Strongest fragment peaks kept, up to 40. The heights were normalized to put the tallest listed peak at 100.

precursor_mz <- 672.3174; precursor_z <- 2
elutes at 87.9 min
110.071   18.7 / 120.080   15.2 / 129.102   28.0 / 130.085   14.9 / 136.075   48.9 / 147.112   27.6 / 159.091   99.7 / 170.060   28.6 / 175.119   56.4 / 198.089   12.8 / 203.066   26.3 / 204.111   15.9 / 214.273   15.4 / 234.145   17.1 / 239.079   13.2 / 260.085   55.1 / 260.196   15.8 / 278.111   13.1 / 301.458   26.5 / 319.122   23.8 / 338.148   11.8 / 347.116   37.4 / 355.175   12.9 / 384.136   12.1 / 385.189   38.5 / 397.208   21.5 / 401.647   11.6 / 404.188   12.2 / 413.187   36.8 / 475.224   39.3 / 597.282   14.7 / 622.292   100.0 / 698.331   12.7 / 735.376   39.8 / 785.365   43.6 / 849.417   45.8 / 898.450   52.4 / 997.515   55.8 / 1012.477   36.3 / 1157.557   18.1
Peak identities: 147.112 = y1 +K, 234.145 = y2 +S, 397.208 = y3 +Y, 597.282 = y5 +AE, 698.331 = y6 +T, 785.365 = y7 +S, 898.450 = y8 +I, 997.515 = y9 +V, 1157.557 = y10 +C[Carbamidomethyl], 347.116 = b2 +WC[Carbamidomethyl], 129.102 = y1-H2O, 130.085 = y1-NH3, 319.122 = a2, 136.075 = imm Y, 159.091 = imm W
Peptide candidates:
1. WC[Carbamidomethyl]VISTAEYSK [99%]
Molecular formula: C60H90N14O19S | Theoretical neutral mass: 1342.6227 Da | Error: -1.9 ppm | Bond coverage: 9 of 10 | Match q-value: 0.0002 | Stretches of unproven order: A7-E8
Likely interfering peptide: SDGAYNIFANDR, 2+, precursor 671.80. Ions: 175.119 = y1, 203.066 = b2, 260.085 = b3, 404.188 = y3, 475.224 = y4, 622.292 = y5, 735.376 = y6, 849.417 = y7, 1012.477 = y8

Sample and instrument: The sample was prepared from Sus scrofa domesticus. Digested with trypsin. Measured on Q Exactive HF (HCD).